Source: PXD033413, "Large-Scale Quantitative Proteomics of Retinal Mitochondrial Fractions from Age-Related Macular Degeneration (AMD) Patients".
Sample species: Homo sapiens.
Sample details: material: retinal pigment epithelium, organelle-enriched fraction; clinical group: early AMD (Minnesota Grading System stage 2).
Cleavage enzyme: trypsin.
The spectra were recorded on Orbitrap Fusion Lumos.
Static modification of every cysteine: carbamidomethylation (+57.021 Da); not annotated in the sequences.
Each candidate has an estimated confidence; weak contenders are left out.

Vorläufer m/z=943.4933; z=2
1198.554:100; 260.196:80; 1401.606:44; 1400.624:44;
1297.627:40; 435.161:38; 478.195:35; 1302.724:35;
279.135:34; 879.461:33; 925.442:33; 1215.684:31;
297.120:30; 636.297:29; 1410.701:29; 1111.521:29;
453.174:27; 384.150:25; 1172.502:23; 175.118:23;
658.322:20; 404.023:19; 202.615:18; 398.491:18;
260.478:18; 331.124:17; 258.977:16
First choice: [-17.0265]-QQGSSLSGSKDNVELILK (90%)
PTMs: cyclisation to pyroglutamate on the N-terminus | Elemental formula: C80H136N22O30 | Monoisotopic mass: 1884.9793 Da | Precursor error: -3.8 ppm | Explained intensity: 44% | Backbone bonds with an ion: 8 of 17 | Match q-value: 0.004 | Protein match: ARF GTPase-activating protein GIT2 (GIT2, Q14161) | Location: 357-374 | Protein's organism: Homo sapiens
Fragment ions: 260.20 y2; 297.12 b3; 384.15 b4; 453.17 b5-18; 636.30 b13^2+; 879.46 y17-17^2+; 925.44 b10-18; 1172.50 b12; 1215.68 y11; 1302.72 y12; 1400.62 b14
Probably co-isolated: DSQFLVSSVTDDDFGKK, charge 2, m/z 944.45; its peaks: 331.12 b3; 478.20 b4; 1111.52 y10; 1198.55 y11; 1297.63 y12; 1410.70 y13